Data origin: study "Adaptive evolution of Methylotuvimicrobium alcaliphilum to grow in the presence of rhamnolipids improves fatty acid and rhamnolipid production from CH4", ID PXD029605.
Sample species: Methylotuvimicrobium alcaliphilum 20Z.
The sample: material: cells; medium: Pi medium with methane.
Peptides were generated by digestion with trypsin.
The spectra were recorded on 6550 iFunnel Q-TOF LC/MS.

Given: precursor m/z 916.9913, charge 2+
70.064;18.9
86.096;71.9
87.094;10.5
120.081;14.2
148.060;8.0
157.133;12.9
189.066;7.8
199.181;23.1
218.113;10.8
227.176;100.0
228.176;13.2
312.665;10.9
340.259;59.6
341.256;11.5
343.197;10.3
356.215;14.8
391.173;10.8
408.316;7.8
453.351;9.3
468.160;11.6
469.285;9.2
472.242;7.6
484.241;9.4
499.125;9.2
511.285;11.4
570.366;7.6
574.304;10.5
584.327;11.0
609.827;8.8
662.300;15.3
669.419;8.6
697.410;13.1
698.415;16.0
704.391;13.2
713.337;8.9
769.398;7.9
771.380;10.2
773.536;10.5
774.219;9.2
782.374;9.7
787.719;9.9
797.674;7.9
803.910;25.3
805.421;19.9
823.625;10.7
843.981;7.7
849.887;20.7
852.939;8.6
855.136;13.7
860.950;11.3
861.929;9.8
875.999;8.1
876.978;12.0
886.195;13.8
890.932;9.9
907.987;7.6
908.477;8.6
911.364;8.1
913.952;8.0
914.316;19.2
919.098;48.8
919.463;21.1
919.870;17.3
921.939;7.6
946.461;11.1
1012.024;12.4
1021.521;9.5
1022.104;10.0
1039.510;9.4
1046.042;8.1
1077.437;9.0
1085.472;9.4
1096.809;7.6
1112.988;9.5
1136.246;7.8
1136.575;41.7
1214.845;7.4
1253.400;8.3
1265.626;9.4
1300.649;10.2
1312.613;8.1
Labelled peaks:
y6 704.391
y9 1039.510
y10 1136.575
y11 1265.626
y14^2+ 803.910
b2 227.176
b3 340.259
b4 453.351
b6 697.410
y9-H2O 1021.521
a2 199.181
a6 669.419
precursor-H2O^2+ 907.987
precursor-NH3^2+ 908.477
imm P 70.064
imm L/I 86.096
imm F 120.081
Peptide call: LLLLDEPFGMLDSLTR
How sure: 90%
Mods: none | Elemental formula: C83H137N19O25S | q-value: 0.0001 | Species: Methylotuvimicrobium alcaliphilum | Measured neutral mass: 1831.968 Da